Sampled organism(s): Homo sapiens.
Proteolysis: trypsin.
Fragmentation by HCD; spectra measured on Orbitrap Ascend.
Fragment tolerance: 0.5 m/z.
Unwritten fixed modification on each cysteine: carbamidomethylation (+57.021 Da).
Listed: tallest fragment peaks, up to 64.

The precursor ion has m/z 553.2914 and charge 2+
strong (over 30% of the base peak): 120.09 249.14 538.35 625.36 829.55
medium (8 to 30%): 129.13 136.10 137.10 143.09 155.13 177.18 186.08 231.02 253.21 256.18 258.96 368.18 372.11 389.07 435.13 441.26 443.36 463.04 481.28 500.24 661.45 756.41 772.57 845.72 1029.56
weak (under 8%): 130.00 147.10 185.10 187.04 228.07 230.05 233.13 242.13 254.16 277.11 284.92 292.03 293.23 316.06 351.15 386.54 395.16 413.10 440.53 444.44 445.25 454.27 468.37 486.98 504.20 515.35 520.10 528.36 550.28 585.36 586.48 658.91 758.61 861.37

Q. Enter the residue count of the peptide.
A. 10 residues in total.

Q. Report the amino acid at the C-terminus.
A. Lysine, K.

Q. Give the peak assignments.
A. {"y1 +K[Label:13C(6)15N(2)]": 155.13, "y3 +NV": 368.18, "y5 +GL": 538.35, "y6 +S": 625.36, "y7 +F": 772.57, "y8 +G": 829.55, "b2 +EF": 277.11, "y1-H2O": 137.10, "y3-NH3": 351.15, "b2-H2O": 258.96, "b3-H2O": 316.06, "b5-H2O": 550.28, "a2": 249.14, "y4 or b4": 481.28, "Imm-F": 120.09}

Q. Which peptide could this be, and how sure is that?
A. {"EFGFSGLNVK[Label:13C(6)15N(2)]": "very high, 99%"}

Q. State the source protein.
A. Cytoskeleton-associated protein 5 (CKAP5, Q14008), residues 745 to 754.

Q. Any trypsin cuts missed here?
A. Missed sites: 0.

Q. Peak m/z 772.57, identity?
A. Identity of m/z 772.57: y7 - the last 7 residues (FSGLNVK), charge 1+.